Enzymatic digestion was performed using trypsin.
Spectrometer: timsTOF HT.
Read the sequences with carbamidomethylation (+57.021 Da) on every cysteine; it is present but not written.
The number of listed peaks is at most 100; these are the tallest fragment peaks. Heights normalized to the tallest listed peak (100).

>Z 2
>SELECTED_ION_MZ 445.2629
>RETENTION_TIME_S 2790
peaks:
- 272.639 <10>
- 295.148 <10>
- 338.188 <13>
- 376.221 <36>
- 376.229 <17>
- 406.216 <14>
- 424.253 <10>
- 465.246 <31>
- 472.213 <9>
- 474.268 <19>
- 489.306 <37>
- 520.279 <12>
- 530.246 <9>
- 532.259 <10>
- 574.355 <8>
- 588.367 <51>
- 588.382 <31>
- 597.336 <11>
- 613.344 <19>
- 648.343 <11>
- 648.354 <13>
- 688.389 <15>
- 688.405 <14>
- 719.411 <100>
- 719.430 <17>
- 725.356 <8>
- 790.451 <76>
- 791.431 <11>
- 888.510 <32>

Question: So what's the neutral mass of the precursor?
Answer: M = (m/z − 1.00728) × 2 = 888.511 Da.

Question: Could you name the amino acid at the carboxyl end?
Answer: K = lysine.

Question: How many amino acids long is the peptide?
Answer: 9 residues.

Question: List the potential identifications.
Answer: VAMVLTGAK
Estimated confidence: 0.99

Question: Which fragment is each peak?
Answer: 376.22 y4, 489.31 y5, 588.37 y6, 597.34 b6-H2O, 719.41 y7, 790.45 y8

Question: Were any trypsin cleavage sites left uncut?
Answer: Zero.

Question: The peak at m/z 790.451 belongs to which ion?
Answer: m/z 790.451: y8, the last 8 residues (AMVLTGAK), charge 1+.

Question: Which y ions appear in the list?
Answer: y4, y5, y6, y7 and y8.